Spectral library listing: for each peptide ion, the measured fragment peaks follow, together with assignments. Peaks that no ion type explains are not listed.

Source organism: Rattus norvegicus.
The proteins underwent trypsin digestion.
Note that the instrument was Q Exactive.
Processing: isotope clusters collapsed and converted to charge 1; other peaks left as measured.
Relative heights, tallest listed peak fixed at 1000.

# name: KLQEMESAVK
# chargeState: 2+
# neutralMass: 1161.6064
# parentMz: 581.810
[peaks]
84.05, 61 (imm E-H2O)
84.08, 1000 (imm K-NH3)
86.10, 546 (imm L/I)
101.07, 95 (imm Q)
101.11, 82 (a1)
102.06, 51 (imm E)
104.05, 55 (imm M)
129.10, 841 (y1-H2O)
130.09, 250 (y1-NH3)
147.11, 354 (y1)
214.19, 30 (a2)
224.18, 57 (b2-H2O)
225.16, 32 (b2-NH3)
242.19, 71 (b2)
246.18, 122 (y2)
317.22, 28 (y3)
352.23, 46 (b3-H2O)
353.22, 34 (b3-NH3)
370.24, 28 (b3)
404.25, 111 (y4)
533.29, 57 (y5)
573.30, 36 (precursor-NH3(2+))
664.33, 68 (y6)
759.37, 44 (b6)
793.37, 92 (y7)
828.39, 59 (b7-H2O)
846.40, 50 (b7)
904.40, 82 (y8-NH3)
917.43, 100 (b8)
921.43, 221 (y8)
1034.52, 87 (y9)
Conf.: 99%

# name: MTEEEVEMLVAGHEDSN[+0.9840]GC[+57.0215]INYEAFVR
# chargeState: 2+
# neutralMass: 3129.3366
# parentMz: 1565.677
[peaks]
259.09, 50 (int(EE))
344.13, 36 (b3-H2O)
358.16, 38 (int(EEV))
362.14, 27 (b3)
388.13, 44 (int(EEE))
421.25, 41 (y3)
487.20, 32 (int(EEEV))
489.18, 55 (int(TEEE))
491.18, 70 (b4)
492.29, 150 (y4)
602.21, 52 (b5-H2O)
620.22, 135 (b5)
621.33, 54 (y5)
701.27, 53 (b6-H2O)
719.29, 107 (b6)
784.40, 70 (y6)
830.32, 77 (b7-H2O)
848.33, 226 (b7)
898.44, 93 (y7)
979.37, 136 (b8)
1011.53, 38 (y8)
1074.44, 43 (b9-H2O)
1092.46, 86 (b9)
1171.55, 41 (y9)
1191.52, 33 (b10)
1228.57, 1000 (y10)
1325.60, 43 (y11-H2O)
1326.58, 43 (y11-NH3)
1343.60, 146 (y11)
1412.62, 31 (y12-H2O)
1430.63, 392 (y12)
1545.66, 159 (y13)
1656.70, 37 (y14-H2O)
1674.70, 213 (y14)
1700.71, 34 (b15)
1811.76, 237 (y15)
1850.78, 40 (y16-H2O)
1868.78, 544 (y16)
1902.77, 126 (b17)
1922.80, 31 (y17-NH3)
1939.83, 338 (y17)
2038.90, 171 (y18)
2151.97, 202 (y19)
2283.01, 101 (y20)
2412.04, 97 (y21)
2511.11, 38 (y22)
Conf.: 99%